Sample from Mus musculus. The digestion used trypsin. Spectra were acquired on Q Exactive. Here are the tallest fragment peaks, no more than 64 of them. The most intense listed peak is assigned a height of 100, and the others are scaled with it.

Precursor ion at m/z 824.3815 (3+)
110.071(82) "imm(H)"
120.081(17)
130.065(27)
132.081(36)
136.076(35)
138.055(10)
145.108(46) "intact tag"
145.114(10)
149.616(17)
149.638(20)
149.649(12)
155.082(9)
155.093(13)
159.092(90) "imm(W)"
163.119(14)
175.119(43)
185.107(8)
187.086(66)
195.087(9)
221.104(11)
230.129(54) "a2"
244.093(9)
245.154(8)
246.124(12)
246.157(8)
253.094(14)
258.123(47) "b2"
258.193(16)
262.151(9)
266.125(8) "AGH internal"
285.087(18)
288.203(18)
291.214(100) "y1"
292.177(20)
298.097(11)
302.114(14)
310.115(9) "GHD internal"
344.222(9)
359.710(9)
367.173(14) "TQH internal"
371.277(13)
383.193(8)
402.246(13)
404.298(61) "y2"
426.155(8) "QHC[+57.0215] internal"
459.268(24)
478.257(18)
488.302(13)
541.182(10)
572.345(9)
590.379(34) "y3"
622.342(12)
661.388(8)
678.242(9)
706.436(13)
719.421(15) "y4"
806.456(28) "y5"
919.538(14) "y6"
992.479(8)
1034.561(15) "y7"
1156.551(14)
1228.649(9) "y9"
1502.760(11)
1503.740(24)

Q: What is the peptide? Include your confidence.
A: AWDSWTQHC[+57.0215]AGHDLSEWLK[+144.1021]
P(correct): 99%

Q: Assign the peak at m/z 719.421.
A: Peak m/z 719.421 -> y4: the last 4 residues (EWLK), charge 1+.

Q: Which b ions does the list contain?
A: b2.

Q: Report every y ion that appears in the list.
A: y1, y2, y3, y4, y5, y6, y7 and y9.

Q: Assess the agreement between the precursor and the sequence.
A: From the calculated m/z, 824.3821, an error of -0.8 ppm follows.